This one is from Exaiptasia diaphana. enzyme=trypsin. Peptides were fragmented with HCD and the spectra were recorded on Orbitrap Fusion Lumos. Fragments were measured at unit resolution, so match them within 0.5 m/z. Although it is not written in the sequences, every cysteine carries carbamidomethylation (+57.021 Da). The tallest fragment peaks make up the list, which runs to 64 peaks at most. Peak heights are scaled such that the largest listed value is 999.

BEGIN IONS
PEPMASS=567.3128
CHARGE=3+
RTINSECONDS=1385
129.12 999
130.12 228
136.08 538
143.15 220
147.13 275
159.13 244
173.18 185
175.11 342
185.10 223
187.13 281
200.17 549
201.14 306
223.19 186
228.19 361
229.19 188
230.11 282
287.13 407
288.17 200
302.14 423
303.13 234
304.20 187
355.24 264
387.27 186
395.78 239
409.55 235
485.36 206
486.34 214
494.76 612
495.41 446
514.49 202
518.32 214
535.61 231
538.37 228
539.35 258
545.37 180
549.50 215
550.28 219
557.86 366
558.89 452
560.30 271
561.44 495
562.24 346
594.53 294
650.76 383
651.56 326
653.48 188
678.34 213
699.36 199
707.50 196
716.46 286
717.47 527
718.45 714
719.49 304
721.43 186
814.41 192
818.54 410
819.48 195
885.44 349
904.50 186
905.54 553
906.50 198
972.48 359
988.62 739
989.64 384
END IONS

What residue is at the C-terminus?
That is arginine (R).

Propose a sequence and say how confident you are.
DNGLLAKPTHDHIIR, 99%

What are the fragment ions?
175.11 [y1 +R], 538.37 [y4 +HII], 653.48 [y5 +D], 395.78 [y6++ +H], 988.62 [y8 +PT], 494.76 [y8++], 558.89 [y9++ +K], 594.53 [y10++ +A], 230.11 [b2 +DN], 287.13 [b3 +G], 650.76 [y11++ or b12++], 561.44 [prec-H2O+++], 989.64 [y8 iso1]

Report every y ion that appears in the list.
y1, y4, y5, y6, y8, y9 and y10.